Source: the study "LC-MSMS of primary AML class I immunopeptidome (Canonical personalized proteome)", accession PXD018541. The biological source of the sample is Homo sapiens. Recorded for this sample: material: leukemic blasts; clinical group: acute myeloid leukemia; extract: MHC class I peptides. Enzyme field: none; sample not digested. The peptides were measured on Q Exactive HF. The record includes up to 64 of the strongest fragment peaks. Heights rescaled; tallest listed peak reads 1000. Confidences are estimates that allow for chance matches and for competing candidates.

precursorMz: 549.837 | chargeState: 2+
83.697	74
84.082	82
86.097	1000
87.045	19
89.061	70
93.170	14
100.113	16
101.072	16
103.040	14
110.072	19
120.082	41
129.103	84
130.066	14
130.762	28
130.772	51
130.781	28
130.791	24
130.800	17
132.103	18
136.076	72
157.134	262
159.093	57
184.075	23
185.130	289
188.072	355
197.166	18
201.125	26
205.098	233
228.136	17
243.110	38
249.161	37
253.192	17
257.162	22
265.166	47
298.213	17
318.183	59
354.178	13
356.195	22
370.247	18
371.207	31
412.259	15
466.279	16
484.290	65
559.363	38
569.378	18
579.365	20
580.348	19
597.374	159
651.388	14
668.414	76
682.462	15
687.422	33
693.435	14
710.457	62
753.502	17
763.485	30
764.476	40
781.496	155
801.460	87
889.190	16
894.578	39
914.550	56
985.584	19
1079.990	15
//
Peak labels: 205.098 = y1+, 318.183 = y2+, 559.363 = y4+, 687.422 = y5+, 801.460 = y6+, 914.550 = y7+, 985.584 = y8+, 185.130 = b2+, 298.213 = b3+, 412.259 = b4+, 668.414 = b6+, 781.496 = b7+, 894.578 = b8+, 651.388 = b6-NH3+, 763.485 = b7-H2O+, 764.476 = b7-NH3+, 157.134 = a2+, 753.502 = a7+, 228.136 = int LN, 243.110 = int NQ, 257.162 = int QK, 356.195 = int LNQ, 370.247 = int QKL, 371.207 = int NQK, 484.290 = int LNQK, 84.082 = K-NH3 immonium, 86.097 = L/I immonium, 101.072 = Q immonium, 159.093 = W immonium
Top candidate: IALNQKLLW (99%)
Elemental formula: C53H87N13O12
Matched intensity: 66%
Source protein: PI-PLC X domain-containing protein 1 (PLCXD1, Q9NUJ7)
Location: 314-322
Species: Homo sapiens
Precursor neutral mass: 1097.659 Da
Stretches of unproven order: none